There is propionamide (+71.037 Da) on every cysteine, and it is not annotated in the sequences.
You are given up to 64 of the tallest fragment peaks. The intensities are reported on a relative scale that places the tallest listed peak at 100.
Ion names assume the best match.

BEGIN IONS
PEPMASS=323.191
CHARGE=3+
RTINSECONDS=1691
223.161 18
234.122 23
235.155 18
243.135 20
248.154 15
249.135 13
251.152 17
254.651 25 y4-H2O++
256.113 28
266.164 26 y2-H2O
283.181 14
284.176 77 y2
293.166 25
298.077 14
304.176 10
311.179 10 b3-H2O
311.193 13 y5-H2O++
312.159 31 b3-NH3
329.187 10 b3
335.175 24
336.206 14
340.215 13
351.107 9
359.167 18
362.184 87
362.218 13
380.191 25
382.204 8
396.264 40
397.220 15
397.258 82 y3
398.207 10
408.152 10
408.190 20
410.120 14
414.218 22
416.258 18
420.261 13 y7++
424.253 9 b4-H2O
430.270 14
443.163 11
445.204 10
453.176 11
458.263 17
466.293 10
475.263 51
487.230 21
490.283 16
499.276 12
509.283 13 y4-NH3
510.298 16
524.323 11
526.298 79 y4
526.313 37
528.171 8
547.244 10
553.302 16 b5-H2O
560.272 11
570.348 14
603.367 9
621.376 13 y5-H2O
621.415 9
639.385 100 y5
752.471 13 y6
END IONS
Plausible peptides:
1) QSLLELHK - high, 99%
Modified residues: none
Elemental formula: C43H74N12O13
Explained intensity: 38%
Cleavages seen: 6 of 7
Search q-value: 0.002
From protein: Ferritin heavy chain (FTH1, P02794)
Organism: Homo sapiens
Order not fixed by the main ion series: H7-K8

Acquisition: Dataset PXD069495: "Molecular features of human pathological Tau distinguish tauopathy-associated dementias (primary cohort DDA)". The sample comes from Homo sapiens. The sample: material: cerebral cortex; clinical group: Alzheimer disease; extract: sarkosyl-insoluble fraction. Proteolysis was carried out with trypsin. Spectra from timsTOF Pro.